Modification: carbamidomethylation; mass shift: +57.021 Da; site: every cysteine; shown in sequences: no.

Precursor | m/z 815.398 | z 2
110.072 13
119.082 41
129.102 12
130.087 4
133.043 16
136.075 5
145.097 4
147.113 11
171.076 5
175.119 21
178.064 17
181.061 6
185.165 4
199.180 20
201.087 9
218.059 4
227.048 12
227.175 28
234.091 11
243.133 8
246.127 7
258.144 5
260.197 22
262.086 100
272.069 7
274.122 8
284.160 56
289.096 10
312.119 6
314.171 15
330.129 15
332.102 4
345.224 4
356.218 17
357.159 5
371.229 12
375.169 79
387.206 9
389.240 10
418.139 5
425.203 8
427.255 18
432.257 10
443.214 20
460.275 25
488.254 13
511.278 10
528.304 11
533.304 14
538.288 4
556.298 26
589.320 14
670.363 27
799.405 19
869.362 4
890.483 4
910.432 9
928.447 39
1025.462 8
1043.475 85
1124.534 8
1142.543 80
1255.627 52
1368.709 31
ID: TCLLVDEEHTSAVR (99%)
Modifications: only the fixed ones; Elemental formula: C67H112N20O25S; Matched intensity: 61%; Backbone bonds with an ion: 11 of 13; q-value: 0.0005; Measured neutral mass: 1628.781 Da; Peptide ends: one end was not made by the enzyme; Order taken from the database: T1-C2, A12-V13
Fragment annotation:
ion	m/z
y1	175.119
y3	345.224
y4	432.257
y5	533.304
y6	670.363
y7	799.405
y8	928.447
y9	1043.475
y10	1142.543
y11	1255.627
y12	1368.709
b2	262.086
b3	375.169
b4	488.254
y8-H2O	910.432
y9-H2O	1025.462
y10-H2O	1124.534
b3-H2O	357.159
a2	234.091
int. LL-CO	199.180
int. LL	227.175
int. CL-CO	246.127
int. SAV	258.144
int. CL	274.122
int. CLL	387.206
imm. H	110.072
imm. C(cam)	133.043

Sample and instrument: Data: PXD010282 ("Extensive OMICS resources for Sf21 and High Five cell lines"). Species listed for the study: Spodoptera frugiperda and Trichoplusia ni. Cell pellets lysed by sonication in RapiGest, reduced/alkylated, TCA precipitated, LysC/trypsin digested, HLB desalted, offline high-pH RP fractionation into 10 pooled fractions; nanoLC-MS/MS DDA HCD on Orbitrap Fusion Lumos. Experimental condition: strain: Sf21; material: cells; extract: tryptic peptides, high pH reversed-phase prefractionated; method: MaxQuant Andromeda peak list, HCD FTMS. The sample was digested using trypsin. Fragment peaks have been charge-reduced to 1+ wherever their charge could be determined.